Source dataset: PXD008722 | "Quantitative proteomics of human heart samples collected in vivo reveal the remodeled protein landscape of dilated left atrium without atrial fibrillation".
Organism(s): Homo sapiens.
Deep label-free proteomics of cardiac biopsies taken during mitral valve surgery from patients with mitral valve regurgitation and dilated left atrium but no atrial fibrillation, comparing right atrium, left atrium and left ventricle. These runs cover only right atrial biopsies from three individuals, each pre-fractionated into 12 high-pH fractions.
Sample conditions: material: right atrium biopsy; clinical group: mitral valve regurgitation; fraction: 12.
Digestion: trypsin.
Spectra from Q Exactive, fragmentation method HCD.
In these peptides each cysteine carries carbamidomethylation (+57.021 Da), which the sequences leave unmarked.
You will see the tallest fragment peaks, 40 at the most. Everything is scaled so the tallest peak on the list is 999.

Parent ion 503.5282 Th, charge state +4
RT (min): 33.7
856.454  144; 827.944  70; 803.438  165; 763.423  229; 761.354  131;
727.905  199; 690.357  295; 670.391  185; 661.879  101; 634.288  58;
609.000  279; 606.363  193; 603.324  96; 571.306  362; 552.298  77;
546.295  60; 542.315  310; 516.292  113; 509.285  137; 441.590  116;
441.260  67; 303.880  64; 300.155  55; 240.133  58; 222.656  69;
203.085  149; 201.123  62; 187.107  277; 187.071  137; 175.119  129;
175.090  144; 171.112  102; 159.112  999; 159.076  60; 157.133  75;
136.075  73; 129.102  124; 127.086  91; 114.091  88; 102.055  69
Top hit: SVLGEADQKGSLVAPDRLR
Chance of being right: 0.99
Mods: none
Formula: C85H147N27O29
Theoretical neutral mass: 2010.0858 Da
Mass error: -1.0 ppm
Protein: Alanine--tRNA ligase, cytoplasmic (AARS1, P49588)
Neutral mass: 2010.084 Da
What each peak is:
m/z 159.112: a2
m/z 571.306: y16 3+
m/z 542.315: y10 2+
m/z 609.000: y17 3+
m/z 187.107: b2
m/z 763.423: y14 2+
m/z 727.905: y13 2+
m/z 606.363: y11 2+
m/z 670.391: y12 2+
m/z 856.454: y16 2+
m/z 187.071: int GE
m/z 509.285: y14 3+
m/z 175.119: y1
m/z 171.112: int LG
m/z 661.879: y12-NH3 2+
m/z 552.298: y15 3+
m/z 827.944: y15 2+
m/z 102.055: imm. E
m/z 222.656: y3 2+
m/z 201.123: int SL
m/z 159.076: int GE-CO
m/z 300.155: int LGE